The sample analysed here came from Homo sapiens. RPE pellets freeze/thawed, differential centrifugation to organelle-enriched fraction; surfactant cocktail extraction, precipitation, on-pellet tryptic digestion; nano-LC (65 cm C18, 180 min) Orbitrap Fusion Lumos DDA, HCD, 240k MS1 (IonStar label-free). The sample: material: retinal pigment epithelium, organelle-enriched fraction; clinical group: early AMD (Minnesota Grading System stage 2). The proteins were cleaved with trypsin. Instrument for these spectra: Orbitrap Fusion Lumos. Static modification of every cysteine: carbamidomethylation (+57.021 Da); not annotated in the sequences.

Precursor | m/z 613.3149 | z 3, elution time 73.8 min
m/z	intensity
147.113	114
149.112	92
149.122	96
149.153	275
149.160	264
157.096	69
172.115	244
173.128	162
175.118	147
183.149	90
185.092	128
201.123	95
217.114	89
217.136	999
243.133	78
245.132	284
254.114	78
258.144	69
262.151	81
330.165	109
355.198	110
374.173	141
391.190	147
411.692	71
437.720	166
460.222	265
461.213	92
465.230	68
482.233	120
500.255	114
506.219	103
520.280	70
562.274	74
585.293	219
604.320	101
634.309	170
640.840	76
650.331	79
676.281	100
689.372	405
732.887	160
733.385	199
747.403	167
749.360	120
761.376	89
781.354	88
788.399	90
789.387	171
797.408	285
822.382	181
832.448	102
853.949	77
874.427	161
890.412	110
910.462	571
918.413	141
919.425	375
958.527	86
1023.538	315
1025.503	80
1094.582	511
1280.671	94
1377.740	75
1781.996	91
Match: MLESPSVAIYIKDESR
Reliability: 99%
Next best: none
PTMs: none; Theoretical neutral mass: 1836.9292 Da; Precursor mass error: -3.4 ppm; Bond coverage: 14 of 15
Annotation: 157.096 int(SP-CO), 175.118 y1, 185.092 int(SP), 217.136 a2, 243.133 int(LE), 245.132 b2, 258.144 int(SVA), 262.151 y2, 330.165 int(LES), 355.198 int(PSVA), 374.173 b3, 391.190 y3, 506.219 y4, 634.309 y5, 640.840 y11^2, 689.372 y12^2, 732.887 y13^2, 733.385 y13^2 13C, 747.403 y6, 788.399 y14-H2O^2, 797.408 y14^2, 853.949 y15^2, 910.462 y7, 1023.538 y8, 1094.582 y9, 1280.671 y11, 1377.740 y12